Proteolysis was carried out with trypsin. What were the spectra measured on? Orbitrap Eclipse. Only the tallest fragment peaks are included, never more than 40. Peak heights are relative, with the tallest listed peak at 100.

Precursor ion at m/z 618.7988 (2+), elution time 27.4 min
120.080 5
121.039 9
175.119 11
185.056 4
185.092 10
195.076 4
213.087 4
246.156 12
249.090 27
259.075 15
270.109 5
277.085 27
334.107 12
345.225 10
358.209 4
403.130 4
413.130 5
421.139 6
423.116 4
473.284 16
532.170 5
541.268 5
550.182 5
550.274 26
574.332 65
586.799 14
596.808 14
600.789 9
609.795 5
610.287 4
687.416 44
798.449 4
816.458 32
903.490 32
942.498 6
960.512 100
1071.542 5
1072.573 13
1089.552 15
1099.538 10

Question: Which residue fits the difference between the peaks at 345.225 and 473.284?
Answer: Gap: 128.059 | Match: glutamine (Q) | Residue mass: 128.059

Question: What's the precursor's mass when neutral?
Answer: 1235.583 Da, from (m/z − 1.00728) × 2.

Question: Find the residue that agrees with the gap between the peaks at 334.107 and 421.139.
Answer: The interval measures 87.032 and matches serine (S), residue mass 87.032.

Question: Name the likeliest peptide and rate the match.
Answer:
1. M(+15.99)EGSEITQVAR: confident, 99%

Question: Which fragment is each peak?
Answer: 960.51 y9, 574.33 y5, 687.42 y6, 816.46 y7, 903.49 y8, 249.09 a2, 277.09 b2, 473.28 y4, 1089.55 y10, 259.08 b2-H2O, 586.80 prec-CH4SO++, 334.11 b3, 246.16 y2, 175.12 y1, 345.23 y3, 942.50 y9-H2O, 421.14 b4, 609.80 prec-H2O++, 1071.54 y10-H2O, 532.17 b5-H2O, 550.18 b5, 270.11 b3-CH4SO, 213.09 b2-CH4SO, 610.29 prec-NH3++, 403.13 b4-H2O, 798.45 y7-H2O

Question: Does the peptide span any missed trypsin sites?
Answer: No.